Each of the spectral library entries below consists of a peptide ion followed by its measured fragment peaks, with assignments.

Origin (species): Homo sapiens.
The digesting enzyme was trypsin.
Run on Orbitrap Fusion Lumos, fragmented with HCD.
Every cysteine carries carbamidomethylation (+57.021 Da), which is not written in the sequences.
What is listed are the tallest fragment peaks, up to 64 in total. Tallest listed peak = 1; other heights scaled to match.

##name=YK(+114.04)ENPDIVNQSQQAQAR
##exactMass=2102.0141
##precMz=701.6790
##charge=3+
mz	Abundance	Ion
788.402	1.00	y7
861.375	0.91	b6
1030.505	0.79	y9
974.460	0.67	b7
916.460	0.52	y8
178.213	0.45
445.252	0.36	y4
573.312	0.35	y5
649.296	0.31	b4
431.192	0.29	b6++
1013.474	0.28	y9-NH3
1073.530	0.27	b8
246.157	0.22	y2
243.108	0.21	internal NQ
159.112	0.20
406.210	0.20	b2
1129.566	0.19	y10
910.312	0.19
374.218	0.18	y3
958.938	0.17
175.119	0.16	y1
1112.534	0.16
213.087	0.16	internal PD
487.736	0.15	b7++
899.444	0.14
296.106	0.14
1074.517	0.14
891.399	0.14
923.917	0.13
976.455	0.12
873.878	0.12
959.926	0.11
1140.537	0.11
771.373	0.11	y7-NH3
996.455	0.11
271.139	0.11	internal AQA
957.443	0.11
956.456	0.10	b7-H2O
750.278	0.10
650.308	0.10
258.145	0.09
719.363	0.09	y13-NH3++
890.896	0.09
863.373	0.09
926.434	0.09
498.730	0.08
488.229	0.08
473.734	0.08
696.261	0.08
1012.491	0.08	y9-H2O
353.300	0.07
456.171	0.07	internal ENPD
226.082	0.07
214.119	0.07	internal VN
476.327	0.06
209.056	0.06
217.504	0.06
How sure: 99%